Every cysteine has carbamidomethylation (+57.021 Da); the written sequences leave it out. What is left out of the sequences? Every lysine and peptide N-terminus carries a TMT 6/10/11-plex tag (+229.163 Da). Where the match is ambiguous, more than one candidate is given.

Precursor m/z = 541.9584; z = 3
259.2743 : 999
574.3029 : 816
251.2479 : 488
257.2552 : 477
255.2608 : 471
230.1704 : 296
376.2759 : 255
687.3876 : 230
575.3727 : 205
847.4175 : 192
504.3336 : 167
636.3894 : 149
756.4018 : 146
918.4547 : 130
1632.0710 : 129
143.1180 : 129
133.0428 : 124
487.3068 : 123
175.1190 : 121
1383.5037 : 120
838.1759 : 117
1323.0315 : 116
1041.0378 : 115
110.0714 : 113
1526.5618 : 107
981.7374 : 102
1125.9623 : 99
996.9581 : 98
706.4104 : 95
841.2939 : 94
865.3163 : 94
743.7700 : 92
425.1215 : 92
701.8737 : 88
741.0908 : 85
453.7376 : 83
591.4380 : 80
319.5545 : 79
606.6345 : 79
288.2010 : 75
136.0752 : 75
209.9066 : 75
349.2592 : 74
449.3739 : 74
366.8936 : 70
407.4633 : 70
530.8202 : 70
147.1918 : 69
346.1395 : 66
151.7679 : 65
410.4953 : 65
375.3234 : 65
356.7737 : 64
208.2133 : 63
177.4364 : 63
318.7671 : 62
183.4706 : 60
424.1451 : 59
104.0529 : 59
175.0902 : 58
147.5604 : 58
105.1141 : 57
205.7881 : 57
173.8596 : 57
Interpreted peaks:
* 104.0529 = immonium M
* 133.0428 = immonium C(cam)
* 230.1704 = whole tag
* 376.2759 = y1
* 487.3068 = y2-NH3
* 504.3336 = y2
* 574.3029 = b4
* 575.3727 = y3
* 687.3876 = b5
* 706.4104 = y4
* 847.4175 = b6
* 918.4547 = b7
Possible peptides: {"SAADLCAMAQK": "firm, 99%"}
Chemical formula: C62[13C]8H120N16[15N]2O21S2
Monoisotopic mass: 1622.8526 Da
Error: +0.5 ppm
From protein: SCP domain-containing protein (MGAL_10B029064, A0A8B6EJQ6)
Residues: 140-150
Species: Mytilus galloprovincialis
Order not fixed by the main ion series: S1-D4

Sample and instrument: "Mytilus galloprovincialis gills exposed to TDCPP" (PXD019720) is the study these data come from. The analysed material came from Mytilus galloprovincialis. Sample conditions: run type: fraction series; material: gills; mixed conditions: control, solvent control (acetone) and TDCPP 10 µg/L at 7 and 28 days; extract: high pH reversed-phase peptide fraction; fraction: fraction 5. Proteins were subjected to digestion with trypsin. Mass spectrometer used: LTQ Orbitrap Elite.